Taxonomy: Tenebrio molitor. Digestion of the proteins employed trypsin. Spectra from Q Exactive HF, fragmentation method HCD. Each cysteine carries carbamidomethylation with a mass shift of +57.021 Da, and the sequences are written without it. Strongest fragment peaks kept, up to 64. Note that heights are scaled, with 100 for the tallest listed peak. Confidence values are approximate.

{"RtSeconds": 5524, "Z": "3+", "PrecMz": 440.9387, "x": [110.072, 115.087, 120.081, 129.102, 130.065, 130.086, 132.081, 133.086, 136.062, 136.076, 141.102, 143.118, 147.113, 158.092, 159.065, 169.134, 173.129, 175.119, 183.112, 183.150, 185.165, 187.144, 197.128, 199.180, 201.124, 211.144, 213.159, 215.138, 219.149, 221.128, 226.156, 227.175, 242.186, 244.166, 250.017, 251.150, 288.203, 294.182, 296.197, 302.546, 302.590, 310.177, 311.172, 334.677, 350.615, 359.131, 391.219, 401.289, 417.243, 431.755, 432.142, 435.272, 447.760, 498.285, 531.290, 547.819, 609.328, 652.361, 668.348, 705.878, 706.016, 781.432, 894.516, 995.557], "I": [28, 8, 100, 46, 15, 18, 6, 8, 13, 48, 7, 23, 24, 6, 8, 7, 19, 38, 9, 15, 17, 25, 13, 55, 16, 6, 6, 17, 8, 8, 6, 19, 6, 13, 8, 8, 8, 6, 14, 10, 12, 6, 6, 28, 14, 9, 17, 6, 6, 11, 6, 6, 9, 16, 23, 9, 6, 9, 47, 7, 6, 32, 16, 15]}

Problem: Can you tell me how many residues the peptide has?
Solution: Residues: 11.

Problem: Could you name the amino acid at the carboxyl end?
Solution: R, that is, arginine.

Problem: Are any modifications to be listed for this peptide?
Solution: Modifications to report: none.

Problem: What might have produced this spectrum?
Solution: ILVTLLHNLER (99%)

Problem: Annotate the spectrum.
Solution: 175.12 y1+; 417.24 y3+; 531.29 y4+; 668.35 y5+; 334.68 y5++; 781.43 y6+; 391.22 y6++; 894.52 y7+; 447.76 y7++; 995.56 y8+; 498.29 y8++; 547.82 y9++; 227.18 b2+; 158.09 y1-NH3+; 199.18 a2+; 110.07 immonium H

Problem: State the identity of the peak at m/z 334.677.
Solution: The peak at m/z 334.677 is assigned to y5++, which represents the last 5 residues (HNLER), charge 2+.

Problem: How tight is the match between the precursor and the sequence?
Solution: The error is +1.3 ppm relative to the theoretical m/z of 440.9381.

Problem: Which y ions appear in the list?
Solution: y1, y3, y4, y5, y6, y7, y8 and y9.